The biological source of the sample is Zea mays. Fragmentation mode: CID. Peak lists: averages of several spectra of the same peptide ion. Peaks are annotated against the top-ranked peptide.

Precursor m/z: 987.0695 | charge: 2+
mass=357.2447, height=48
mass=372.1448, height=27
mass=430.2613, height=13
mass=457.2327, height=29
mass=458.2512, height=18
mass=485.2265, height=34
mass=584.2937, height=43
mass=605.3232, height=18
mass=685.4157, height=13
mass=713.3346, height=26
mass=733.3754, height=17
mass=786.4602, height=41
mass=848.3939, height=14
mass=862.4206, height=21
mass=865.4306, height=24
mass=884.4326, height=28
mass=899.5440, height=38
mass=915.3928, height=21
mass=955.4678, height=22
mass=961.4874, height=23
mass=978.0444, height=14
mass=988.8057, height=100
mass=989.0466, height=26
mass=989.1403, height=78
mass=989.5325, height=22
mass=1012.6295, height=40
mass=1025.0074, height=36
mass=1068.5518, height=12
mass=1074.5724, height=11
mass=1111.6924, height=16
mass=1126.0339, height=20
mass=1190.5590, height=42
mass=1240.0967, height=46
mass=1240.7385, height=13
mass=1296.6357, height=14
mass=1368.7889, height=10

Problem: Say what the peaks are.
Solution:
| m/z | ion |
|---|---|
| 357.2447 | y(3) |
| 685.4157 | y(6) |
| 786.4602 | y(7) |
| 899.5440 | y(8) |
| 1012.6295 | y(9) |
| 1111.6924 | y(10) |
| 1240.7385 | y(11) |
| 1368.7889 | y(12) |
| 458.2512 | b(5) |
| 605.3232 | b(6) |
| 733.3754 | b(7) |
| 862.4206 | b(8) |
| 961.4874 | b(9) |
| 1074.5724 | b(10) |
| 430.2613 | a(5) |
| 978.0444 | precursor-H2O++ |

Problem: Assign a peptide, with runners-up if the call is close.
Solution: LSSGLFQEVIITNTIPLK
Est. probability: 99%

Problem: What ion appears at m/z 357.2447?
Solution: m/z 357.2447: y(3), the last 3 residues (PLK), charge 1+.

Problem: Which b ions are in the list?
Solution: b5, b6, b7, b8, b9 and b10.

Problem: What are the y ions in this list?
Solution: y3, y6, y7, y8, y9, y10, y11 and y12.